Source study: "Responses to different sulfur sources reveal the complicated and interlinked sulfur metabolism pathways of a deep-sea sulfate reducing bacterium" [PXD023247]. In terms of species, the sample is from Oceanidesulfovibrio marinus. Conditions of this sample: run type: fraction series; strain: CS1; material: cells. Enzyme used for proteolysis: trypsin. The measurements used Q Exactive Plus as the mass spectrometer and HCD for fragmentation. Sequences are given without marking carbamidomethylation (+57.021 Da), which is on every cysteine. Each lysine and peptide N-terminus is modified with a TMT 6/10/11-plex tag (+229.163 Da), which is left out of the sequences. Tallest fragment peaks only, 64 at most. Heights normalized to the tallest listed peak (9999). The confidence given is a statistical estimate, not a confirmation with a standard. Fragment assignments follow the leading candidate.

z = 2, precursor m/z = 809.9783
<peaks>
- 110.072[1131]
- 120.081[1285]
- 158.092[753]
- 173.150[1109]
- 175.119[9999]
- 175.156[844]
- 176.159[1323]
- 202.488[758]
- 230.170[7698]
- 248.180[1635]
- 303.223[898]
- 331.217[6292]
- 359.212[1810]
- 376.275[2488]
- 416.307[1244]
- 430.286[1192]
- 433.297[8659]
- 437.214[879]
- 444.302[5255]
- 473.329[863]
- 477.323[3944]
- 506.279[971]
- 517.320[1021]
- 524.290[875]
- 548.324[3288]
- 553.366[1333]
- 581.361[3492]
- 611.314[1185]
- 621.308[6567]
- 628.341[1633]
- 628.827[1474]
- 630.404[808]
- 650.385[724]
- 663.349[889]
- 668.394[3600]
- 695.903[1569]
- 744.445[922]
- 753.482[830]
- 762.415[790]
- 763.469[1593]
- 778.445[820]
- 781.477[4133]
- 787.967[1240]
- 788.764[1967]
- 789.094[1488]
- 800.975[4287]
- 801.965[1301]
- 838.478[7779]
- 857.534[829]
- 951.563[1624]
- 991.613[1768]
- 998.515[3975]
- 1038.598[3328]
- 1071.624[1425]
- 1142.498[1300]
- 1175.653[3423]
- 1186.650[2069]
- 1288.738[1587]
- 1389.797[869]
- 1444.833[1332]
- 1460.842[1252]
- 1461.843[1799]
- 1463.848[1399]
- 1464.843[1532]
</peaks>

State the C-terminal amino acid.
Arginine, i.e. R.

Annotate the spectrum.
110.072,imm H
158.092,y1-17
175.119,y1
230.170,whole tag
303.223,a1
331.217,b1
416.307,a2
444.302,b2
553.366,a3
581.361,b3
611.314,y5-17
628.341,y5
650.385,b4-18
668.394,b4
753.482,a5
763.469,b5-18
781.477,b5
800.975,precursor-18^2
838.478,y7
951.563,y8
991.613,b7
1038.598,y9
1175.653,y10
1288.738,y11
1444.833,b11

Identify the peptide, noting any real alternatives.
TLHSIPLPLQDR, probability 0.99

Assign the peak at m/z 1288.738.
m/z 1288.738 corresponds to y11, i.e. the last 11 residues (LHSIPLPLQDR), charge 1+.

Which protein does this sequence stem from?
Lon protease (lon, A0ABX6NC79), residues 486 to 497.